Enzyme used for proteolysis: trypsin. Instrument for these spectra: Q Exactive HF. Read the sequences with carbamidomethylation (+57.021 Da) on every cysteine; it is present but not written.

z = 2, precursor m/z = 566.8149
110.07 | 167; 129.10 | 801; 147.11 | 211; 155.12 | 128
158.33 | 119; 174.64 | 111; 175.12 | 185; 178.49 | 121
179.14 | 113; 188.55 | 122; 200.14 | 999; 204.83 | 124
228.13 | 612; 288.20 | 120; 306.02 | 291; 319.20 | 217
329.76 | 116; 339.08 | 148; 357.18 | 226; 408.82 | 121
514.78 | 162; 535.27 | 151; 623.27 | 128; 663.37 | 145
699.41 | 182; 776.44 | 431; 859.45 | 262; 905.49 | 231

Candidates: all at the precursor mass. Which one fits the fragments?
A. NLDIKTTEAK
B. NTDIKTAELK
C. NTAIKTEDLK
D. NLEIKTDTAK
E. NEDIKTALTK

Option D, NLEIKTDTAK. b and y ions matched in the spectrum: 3 for A, 1 for B, 1 for C, 9 for D and 1 for E.

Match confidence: very strong, 99%
Peaks accounted for: y1-H2O 129.10 | y1 147.11 | a2 200.14 | b2 228.13 | y3 319.20 | b3 357.18 | y5 535.27 | y6 663.37 | b6 699.41 | y7 776.44 | y8 905.49